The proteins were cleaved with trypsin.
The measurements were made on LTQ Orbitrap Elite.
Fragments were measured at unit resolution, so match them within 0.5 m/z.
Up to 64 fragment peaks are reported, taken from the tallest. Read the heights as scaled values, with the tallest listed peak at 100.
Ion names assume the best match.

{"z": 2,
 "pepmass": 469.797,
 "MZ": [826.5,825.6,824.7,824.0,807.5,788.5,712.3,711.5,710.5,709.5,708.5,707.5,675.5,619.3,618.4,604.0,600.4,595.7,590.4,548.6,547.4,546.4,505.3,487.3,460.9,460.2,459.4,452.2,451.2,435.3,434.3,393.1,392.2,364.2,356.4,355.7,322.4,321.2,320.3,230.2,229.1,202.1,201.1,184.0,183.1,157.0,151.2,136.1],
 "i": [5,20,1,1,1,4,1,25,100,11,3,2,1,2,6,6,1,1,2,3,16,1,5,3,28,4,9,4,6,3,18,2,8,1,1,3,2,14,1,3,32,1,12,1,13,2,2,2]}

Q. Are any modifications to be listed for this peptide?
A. Yep: a SILAC label on K8.

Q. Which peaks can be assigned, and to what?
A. {"y(1) +K(+4)": 151.2, "y(3) +GL": 321.2, "y(4) +L": 434.3, "y(5) +I": 547.4, "y(6) +Y": 710.5, "y(6)^2+": 355.7, "y(7) +D": 825.6, "b(2) +LD": 229.1, "b(3) +Y": 392.2, "b(4) +I": 505.3, "b(5) +L": 618.4, "b(7) +GL": 788.5, "b(4)-H2O": 487.3, "a(2)": 201.1, "a(5)": 590.4, "precursor-H2O^2+": 460.9, "b(3) 13C": 393.1, "y(4) 13C": 435.3, "y(5) 13C": 548.6, "b(5) 13C": 619.3, "y(6) 13C": 711.5, "y(7) 13C": 826.5}

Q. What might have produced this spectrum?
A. LDYILGLK(+4)
Confidence in the match: 99%

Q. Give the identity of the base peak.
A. m/z 710.5 is identified as y(6), representing the last 6 residues (YILGLK), charge 1+.